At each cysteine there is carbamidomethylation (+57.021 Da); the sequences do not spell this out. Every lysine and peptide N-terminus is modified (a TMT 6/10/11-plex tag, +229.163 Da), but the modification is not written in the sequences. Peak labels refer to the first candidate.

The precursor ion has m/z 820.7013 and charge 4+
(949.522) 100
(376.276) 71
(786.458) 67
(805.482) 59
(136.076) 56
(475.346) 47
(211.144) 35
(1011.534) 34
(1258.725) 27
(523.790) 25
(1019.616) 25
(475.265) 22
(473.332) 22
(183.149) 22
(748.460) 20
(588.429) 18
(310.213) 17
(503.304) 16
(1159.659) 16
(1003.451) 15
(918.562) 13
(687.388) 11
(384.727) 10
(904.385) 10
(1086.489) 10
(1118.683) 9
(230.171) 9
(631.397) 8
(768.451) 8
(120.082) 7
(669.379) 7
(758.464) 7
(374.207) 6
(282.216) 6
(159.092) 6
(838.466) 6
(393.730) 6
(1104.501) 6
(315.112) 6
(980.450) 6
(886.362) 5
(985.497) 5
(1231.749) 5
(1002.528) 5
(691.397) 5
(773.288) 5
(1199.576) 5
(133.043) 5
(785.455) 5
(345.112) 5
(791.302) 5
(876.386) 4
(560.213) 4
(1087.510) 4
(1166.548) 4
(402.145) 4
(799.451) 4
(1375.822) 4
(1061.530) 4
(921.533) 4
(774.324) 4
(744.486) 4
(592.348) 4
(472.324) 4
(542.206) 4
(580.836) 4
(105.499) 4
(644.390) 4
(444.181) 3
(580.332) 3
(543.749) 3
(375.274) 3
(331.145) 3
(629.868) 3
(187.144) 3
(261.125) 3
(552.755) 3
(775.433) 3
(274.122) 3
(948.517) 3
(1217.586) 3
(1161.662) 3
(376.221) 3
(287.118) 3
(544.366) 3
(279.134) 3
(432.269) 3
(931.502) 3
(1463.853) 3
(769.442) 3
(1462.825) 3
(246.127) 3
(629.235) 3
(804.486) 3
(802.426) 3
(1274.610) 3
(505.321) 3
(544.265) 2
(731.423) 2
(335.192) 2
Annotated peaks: 133.043 imm. C(cam), 136.076 imm. Y, 183.149 int(PL-CO), 211.144 int(PL), 230.171 intact tag, 246.127 int(CL-CO), 261.125 int(YP), 274.122 int(CL), 310.213 int(PLV), 315.112 int(PGC), 331.145 int(LGC), 374.207 int(YPL), 376.276 y1, 402.145 int(PGCS), 432.269 b2, 475.346 y2, 503.304 b3, 560.213 int(PGCSGT), 588.429 y3, 669.379 b5-H2O, 687.388 b5, 748.460 y4, 758.464 a6, 768.451 b6-H2O, 786.458 b6, 805.482 y5, 918.562 y6, 949.522 b7, 1002.528 y18-H2O(2+), 1011.534 y18(2+), 1019.616 y7, 1118.683 y8, 1159.659 b9, 1258.725 b10, 1375.822 y11
Candidates:
#1 TTAPSVYPLVPGCSGTSGSLVTLGCLVK (0.95)
Modifications: only the fixed ones
Calculated mass: 3278.7660 Da
Precursor error: +3.1 ppm
Matched intensity: 69%
Bond coverage: 16 of 27
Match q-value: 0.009
Species: Rattus norvegicus
Observed mass: 3278.776 Da
Residues whose order the peaks leave open: T1-T2, P4-S5, P8-L9, P11-S17, G18-L20

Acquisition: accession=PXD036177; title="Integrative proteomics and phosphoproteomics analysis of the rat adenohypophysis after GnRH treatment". Material from Rattus norvegicus was analysed. Recorded for this sample: material: adenohypophysis; multiplexed conditions: negative control and GnRH (gonadorelin) treated. enzyme=trypsin. Measured on Q Exactive HF (HCD).